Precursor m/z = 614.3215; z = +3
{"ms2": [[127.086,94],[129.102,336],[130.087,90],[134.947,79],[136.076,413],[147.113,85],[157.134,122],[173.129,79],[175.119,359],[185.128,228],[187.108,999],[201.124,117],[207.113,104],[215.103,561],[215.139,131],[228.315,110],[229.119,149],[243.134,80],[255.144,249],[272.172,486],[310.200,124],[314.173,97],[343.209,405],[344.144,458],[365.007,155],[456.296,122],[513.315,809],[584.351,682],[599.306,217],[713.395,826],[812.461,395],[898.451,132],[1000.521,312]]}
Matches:
- DVELAALEGMVEAGLAPR, 0.99
Mods: none
Chemical formula: C79H133N21O27S
Theoretical neutral mass: 1839.9400 Da
Intensity explained: 83%
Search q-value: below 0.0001
Source protein: Adenylosuccinate lyase (purB, Q1DAL5)
Protein's organism: Myxococcus xanthus
Assigned peaks: 187.108 a2, 713.395 y7, 513.315 y5, 584.351 y6, 215.103 b2, 272.172 y2, 344.144 b3, 343.209 y3, 812.461 y8, 175.119 y1, 1000.521 y10, 255.144 y2-NH3, 185.128 internal-LA, 599.306 b6, 229.119 internal-VE, 898.451 b9, 215.139 internal-EL-CO, 157.134 internal-LA-CO, 456.296 y4, 201.124 internal-VE-CO, 314.173 internal-ELA, 243.134 internal-EL

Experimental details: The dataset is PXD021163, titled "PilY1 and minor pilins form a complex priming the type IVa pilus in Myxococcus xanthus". Material from Myxococcus xanthus DK 1622 was analysed. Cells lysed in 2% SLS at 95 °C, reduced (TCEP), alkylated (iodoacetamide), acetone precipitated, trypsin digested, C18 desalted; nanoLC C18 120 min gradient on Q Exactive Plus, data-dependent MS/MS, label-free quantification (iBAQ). Sample details: strain: DK1622 derivative. Digest: trypsin.